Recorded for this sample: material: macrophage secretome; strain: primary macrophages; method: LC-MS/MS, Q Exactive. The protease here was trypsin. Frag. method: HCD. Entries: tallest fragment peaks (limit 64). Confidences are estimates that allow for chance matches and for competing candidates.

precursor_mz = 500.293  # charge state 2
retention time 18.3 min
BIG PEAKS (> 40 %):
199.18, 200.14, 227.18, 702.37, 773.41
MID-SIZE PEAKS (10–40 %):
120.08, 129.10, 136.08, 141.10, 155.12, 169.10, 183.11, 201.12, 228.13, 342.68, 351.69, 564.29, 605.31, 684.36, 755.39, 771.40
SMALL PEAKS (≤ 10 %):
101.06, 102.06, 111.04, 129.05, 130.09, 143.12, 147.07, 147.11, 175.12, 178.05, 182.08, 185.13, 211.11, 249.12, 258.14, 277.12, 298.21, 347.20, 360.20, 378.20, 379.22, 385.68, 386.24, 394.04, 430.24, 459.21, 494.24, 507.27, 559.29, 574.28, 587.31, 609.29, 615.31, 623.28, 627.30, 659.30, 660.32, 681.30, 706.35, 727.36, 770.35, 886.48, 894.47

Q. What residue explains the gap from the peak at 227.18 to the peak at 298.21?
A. The gap amounts to 71.03; the matching residue is alanine (A) at residue mass 71.04.

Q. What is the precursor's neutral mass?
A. The expression (m/z − 1.00728) × 2 evaluates to 998.571 Da.

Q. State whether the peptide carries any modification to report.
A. The answer is no.

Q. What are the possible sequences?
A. LLAPLMWR
Match confidence: fairly high, 90%

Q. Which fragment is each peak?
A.
175.12,y1
199.18,a2
227.18,b2
298.21,b3
351.69,y5++
587.31,y4-H2O
605.31,y4
702.37,y5
773.41,y6
886.48,y7

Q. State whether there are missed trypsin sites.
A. None.

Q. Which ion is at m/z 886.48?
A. m/z 886.48 corresponds to y7, i.e. the last 7 residues (LAPLMWR), charge 1+.

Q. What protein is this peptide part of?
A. Mitochondrial assembly of ribosomal large subunit protein 1 (MALSU1, Q96EH3), residues 10 to 17.